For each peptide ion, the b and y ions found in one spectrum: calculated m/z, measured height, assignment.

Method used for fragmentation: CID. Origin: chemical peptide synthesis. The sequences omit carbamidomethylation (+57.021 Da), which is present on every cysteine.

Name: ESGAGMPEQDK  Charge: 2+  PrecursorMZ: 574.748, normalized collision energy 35
262.140 10 y2
345.140 20 b4
390.198 20 y3
438.200 10 y8++
466.711 20 y9++
533.202 90 b6
616.294 999 y5
747.334 60 y6
804.356 180 y7
875.393 10 y8
932.414 40 y9

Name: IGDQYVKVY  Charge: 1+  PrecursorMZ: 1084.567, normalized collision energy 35
409.245 40 y3
414.198 10 b4
508.313 30 y4
577.262 40 b5
671.376 10 y5
676.330 250 b6
799.435 60 y6
804.425 160 b7
903.493 999 b8
914.462 10 y7

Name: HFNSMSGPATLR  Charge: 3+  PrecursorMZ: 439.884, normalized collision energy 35
175.119 23 y1
243.608 57 b4++
279.174 999 y5++
288.203 69 y2
307.685 471 y6++
309.129 276 b5++
351.201 539 y7++
352.645 299 b6++
381.155 103 b7++
389.251 184 y3
399.178 23 b3
416.721 46 y8++
429.682 207 b8++
460.288 138 y4
465.200 80 b9++
486.210 344 b4
515.724 92 b10++
557.341 689 y5
614.362 207 y6
617.250 299 b5
701.394 666 y7
704.282 230 b6
761.304 276 b7

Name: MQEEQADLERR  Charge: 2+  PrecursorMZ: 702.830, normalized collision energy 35
260.106 90 b2
331.220 280 y2
344.690 10 y5++
380.209 20 y6++
389.149 80 b3
444.238 160 y7++
460.263 20 y3
508.760 280 y8++
518.192 90 b4
573.347 999 y4
637.310 30 y10++
646.250 80 b5
688.374 80 y5
717.287 50 b6
759.411 30 y6
832.314 310 b7
887.469 50 y7
945.398 30 b8
1016.512 10 y8
1074.441 110 b9
1145.555 10 y9
1230.542 170 b10

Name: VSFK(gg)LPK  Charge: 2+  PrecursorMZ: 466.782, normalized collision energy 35
147.113 40 y1
187.108 270 b2
244.166 450 y2
300.197 30 y4++
334.176 20 b3
345.203 30 b5++
357.250 340 y3
373.732 899 y5++
393.729 30 b6++
417.248 330 y6++
576.314 210 b4
599.388 410 y4
689.398 549 b5
746.456 999 y5
786.451 70 b6
833.488 400 y6

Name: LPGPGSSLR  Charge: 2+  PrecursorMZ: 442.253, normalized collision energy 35
211.144 40 b2
268.166 20 b3
308.674 110 y6++
337.185 120 y7++
375.235 20 y3
385.711 999 y8++
462.267 20 y4
519.289 70 y5
616.341 90 y6
673.363 270 y7
770.416 40 y8

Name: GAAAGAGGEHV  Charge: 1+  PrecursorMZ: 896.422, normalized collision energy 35
384.188 20 y3
399.199 50 b6
441.209 80 y4
498.231 180 y5
569.268 130 y6
626.289 410 y7
642.284 110 b9
697.326 300 y8
768.363 330 y9
779.343 999 b10
839.401 40 y10

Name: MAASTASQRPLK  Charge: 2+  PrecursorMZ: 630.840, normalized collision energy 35
203.085 120 b2
260.197 30 y2
274.122 230 b3
357.250 300 y3
361.154 50 b4
400.243 60 y7++
450.767 80 y8++
452.719 20 b9++
462.202 40 b5
494.283 460 y9++
501.245 20 b10++
513.351 320 y4
529.801 999 y10++
533.239 50 b6
557.787 50 b11++
565.320 300 y11++
641.409 180 y5
728.441 839 y6
748.329 30 b8
799.478 779 y7
900.526 549 y8
904.431 519 b9
987.558 390 y9
1001.483 10 b10
1058.595 260 y10
1114.567 230 b11
1129.632 50 y11